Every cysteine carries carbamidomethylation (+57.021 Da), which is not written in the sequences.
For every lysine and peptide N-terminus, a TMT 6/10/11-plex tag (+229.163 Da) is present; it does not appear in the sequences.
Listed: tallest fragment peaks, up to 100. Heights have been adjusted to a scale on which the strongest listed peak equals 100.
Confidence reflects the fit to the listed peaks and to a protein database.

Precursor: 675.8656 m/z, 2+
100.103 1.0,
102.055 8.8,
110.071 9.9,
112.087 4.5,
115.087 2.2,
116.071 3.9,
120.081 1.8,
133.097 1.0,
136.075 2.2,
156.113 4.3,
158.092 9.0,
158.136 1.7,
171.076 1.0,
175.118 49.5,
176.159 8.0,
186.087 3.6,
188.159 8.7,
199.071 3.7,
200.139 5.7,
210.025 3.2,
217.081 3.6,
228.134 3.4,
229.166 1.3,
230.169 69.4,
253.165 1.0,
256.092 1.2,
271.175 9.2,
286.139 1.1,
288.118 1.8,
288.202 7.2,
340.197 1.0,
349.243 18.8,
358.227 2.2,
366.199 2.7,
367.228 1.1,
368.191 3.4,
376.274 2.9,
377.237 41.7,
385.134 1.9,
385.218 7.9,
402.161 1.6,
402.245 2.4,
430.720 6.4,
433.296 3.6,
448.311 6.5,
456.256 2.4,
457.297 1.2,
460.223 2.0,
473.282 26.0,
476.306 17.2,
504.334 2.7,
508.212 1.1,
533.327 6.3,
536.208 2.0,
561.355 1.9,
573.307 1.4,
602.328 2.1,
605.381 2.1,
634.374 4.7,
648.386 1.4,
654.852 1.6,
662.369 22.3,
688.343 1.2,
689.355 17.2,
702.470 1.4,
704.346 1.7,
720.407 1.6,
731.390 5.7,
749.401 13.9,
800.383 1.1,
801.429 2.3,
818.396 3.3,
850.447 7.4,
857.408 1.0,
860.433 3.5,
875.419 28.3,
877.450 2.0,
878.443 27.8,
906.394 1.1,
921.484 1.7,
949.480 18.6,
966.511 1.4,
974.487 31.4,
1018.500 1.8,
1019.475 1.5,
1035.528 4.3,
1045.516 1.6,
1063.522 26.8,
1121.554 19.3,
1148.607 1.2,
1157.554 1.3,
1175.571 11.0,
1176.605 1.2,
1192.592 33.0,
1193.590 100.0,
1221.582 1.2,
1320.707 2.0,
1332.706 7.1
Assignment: FVGESEANIR - very strong
Mass error: +1.8 ppm; Explained intensity: 65%; Backbone bonds with an ion: 9 of 9; Source protein: Vesicle-fusing ATPase (NEMVEDRAFT_v1g171134, A7SJ74); Location: 293-302; Neutral mass: 1349.717 Da; Order not fixed by the main ion series: none
Assignments:
mz,ion
102.06,E immonium
112.09,R-NH3 immonium
120.08,F immonium
158.09,y1-NH3
175.12,y1
186.09,int AN
199.07,int ES-H2O
200.14,int NI-CO
217.08,int ES
228.13,int NI
230.17,intact tag
271.18,y2-NH3
286.14,int VGE
288.12,int SEA
288.20,y2
349.24,a1
377.24,b1
385.22,y3-NH3
402.16,int SEAN
402.25,y3
448.31,a2
456.26,y4-NH3
473.28,y4
476.31,b2
533.33,b3
602.33,y5
634.37,a4
662.37,b4
689.36,y6
731.39,b5-H2O
749.40,b5
800.38,y7-H2O
818.40,y7
850.45,a6
857.41,y8-H2O
860.43,b6-H2O
875.42,y8
878.44,b6
921.48,a7
949.48,b7
974.49,y9
1035.53,a8
1045.52,b8-H2O
1063.52,b8
1148.61,a9
1176.61,b9

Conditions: Organism(s): Nematostella vectensis. Conditions of this sample: material: decellularized mesoglea (extracellular matrix). Protease for the digest: trypsin. MS used: Q Exactive.